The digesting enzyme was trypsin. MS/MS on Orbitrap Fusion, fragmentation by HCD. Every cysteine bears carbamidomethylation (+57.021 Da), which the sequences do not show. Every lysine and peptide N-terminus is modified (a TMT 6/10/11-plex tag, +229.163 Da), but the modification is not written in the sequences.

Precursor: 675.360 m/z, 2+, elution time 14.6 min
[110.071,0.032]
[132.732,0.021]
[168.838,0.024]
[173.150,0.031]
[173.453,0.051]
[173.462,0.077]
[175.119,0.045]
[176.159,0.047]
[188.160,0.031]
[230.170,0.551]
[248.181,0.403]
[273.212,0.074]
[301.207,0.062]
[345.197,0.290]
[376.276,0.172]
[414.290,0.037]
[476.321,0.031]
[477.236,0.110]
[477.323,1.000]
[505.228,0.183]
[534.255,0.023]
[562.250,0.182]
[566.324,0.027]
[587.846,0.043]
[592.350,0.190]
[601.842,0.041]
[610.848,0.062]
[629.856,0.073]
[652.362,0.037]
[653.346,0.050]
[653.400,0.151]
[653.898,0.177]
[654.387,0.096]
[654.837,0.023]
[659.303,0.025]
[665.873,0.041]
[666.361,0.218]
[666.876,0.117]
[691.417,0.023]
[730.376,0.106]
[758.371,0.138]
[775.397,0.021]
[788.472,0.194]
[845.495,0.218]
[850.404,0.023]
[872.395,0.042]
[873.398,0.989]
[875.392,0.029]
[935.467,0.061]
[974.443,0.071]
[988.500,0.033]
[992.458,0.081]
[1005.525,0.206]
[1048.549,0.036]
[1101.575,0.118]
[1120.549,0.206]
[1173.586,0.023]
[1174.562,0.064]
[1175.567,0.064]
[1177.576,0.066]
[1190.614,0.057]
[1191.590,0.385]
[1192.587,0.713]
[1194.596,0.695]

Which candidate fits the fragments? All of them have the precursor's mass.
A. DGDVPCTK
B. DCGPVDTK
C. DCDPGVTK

B
b and y ions matched in the spectrum: 6 for A, 14 for B and 8 for C.

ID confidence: confident, 99%
Assignments: 376.276: y(1), 477.323: y(2), 592.350: y(3), 691.417: y(4), 788.472: y(5), 845.495: y(6), 1005.525: y(7), 345.197: b(1), 505.228: b(2), 562.250: b(3), 659.303: b(4), 758.371: b(5), 873.398: b(6), 974.443: b(7), 988.500: y(7)-NH3, 477.236: a(2), 534.255: a(3), 730.376: a(5), 666.361: p-H2O++, 230.170: cleaved tag